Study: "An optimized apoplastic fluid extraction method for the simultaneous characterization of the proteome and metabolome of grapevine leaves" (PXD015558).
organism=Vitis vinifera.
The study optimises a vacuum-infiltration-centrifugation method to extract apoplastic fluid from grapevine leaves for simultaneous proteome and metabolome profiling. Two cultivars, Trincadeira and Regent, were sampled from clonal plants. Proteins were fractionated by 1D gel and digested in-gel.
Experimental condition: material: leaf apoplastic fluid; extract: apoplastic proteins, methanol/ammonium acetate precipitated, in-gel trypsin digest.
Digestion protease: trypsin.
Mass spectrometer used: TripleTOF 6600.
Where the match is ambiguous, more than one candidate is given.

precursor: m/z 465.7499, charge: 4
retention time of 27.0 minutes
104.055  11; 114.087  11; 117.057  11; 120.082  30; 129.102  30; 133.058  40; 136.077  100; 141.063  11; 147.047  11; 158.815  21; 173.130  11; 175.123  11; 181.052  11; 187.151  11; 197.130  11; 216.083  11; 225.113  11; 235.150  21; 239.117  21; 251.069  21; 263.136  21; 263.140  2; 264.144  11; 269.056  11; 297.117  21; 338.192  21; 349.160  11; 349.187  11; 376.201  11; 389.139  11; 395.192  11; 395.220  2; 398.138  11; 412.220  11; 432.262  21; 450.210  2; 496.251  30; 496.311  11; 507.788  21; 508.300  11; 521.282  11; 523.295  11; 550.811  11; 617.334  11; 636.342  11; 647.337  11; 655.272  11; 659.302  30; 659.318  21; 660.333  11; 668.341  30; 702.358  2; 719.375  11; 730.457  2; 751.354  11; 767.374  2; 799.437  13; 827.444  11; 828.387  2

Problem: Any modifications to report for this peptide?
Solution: No modifications to list.

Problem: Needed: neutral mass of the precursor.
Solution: Neutral mass = 4 × (m/z − 1.00728) = 1858.970 Da.

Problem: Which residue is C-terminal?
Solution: Arginine, symbol R.

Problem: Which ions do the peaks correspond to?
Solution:
120.082	immonium F
136.077	immonium Y
175.123	y1
239.117	b2
338.192	b3
349.187	y3
395.192	b4
412.220	VPTN internal
496.251	y4
507.788	b10-NH3++
523.295	b5
659.318	y5
660.333	y12-H2O++
799.437	b8-NH3

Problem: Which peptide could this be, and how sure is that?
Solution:
* THVGKPVPTNVAYFSSR	very strong